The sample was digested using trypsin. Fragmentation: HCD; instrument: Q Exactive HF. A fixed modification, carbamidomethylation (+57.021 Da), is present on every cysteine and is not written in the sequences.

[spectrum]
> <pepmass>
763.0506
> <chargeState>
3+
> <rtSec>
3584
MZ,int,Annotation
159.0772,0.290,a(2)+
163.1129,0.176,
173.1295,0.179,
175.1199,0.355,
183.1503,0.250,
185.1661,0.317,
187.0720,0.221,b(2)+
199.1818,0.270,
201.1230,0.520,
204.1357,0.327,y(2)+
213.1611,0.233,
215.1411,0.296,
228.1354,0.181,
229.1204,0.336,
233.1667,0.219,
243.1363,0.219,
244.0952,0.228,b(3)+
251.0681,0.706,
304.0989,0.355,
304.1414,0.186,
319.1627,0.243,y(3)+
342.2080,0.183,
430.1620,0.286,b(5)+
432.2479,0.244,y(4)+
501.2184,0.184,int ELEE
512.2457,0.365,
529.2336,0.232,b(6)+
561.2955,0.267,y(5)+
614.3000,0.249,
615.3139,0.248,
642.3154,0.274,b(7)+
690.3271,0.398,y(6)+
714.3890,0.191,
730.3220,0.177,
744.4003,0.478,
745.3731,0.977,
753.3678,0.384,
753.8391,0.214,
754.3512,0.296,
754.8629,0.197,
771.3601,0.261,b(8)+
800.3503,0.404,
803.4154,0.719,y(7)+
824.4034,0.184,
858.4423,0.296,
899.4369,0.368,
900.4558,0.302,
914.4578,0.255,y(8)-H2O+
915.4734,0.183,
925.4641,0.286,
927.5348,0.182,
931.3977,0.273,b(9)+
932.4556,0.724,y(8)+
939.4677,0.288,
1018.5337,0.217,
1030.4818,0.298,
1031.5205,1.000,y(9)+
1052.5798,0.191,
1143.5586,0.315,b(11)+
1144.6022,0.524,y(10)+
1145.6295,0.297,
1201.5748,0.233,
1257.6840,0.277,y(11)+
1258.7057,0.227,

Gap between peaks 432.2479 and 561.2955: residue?
The observed gap, 129.0476, agrees with the residue mass of glutamate (E), 129.0426.

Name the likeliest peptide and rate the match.
DAGGEVLECVLIVELEELDGK (high)

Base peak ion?
m/z 1031.5205 corresponds to y(9)+, i.e. the last 9 residues (VELEELDGK), charge 1+.

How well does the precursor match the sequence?
From the calculated m/z, 763.0506, an error of -0.1 ppm follows.

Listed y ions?
y2, y3, y4, y5, y6, y7, y8, y9, y10 and y11.

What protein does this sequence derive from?
Adenine phosphoribosyltransferase (pdam_00017012, A0A3M6V2Q4, Pocillopora damicornis), residues 152 to 172 (shared; other genes: 1).